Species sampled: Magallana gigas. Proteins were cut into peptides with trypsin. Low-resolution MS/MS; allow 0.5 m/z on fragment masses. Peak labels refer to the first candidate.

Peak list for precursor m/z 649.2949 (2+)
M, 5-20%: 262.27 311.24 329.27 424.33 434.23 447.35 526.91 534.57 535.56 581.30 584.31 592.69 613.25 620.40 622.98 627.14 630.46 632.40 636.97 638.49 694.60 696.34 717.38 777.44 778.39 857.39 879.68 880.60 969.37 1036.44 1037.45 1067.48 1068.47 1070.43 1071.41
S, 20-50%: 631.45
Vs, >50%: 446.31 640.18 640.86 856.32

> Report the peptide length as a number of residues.
11 residues long.

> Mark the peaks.
y2+ +SR 262.27; y4+ +GD 434.23; y5+ +F 581.30; y6+ +D 696.34; y7+ +C[Carbamidomethyl] 856.32; y8+ +I 969.37; y9+ +T 1070.43; y10++ +N 592.69; b3+ +INT 329.27; b6+ +IC[Carbamidomethyl]D 717.38; b9+ +FGD 1036.44; y9-H2O++ 526.91; b3-H2O+ 311.24; b4-H2O+ 424.33; b5-H2O+ 584.31; parent-H2O++ 640.18; y7+ isotope 857.39; b9+ isotope 1037.45; y9+ isotope 1071.41

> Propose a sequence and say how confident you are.
INTIC[Carbamidomethyl]DFGDSR
Confidence: 0.99

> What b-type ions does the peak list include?
b3, b6 and b9.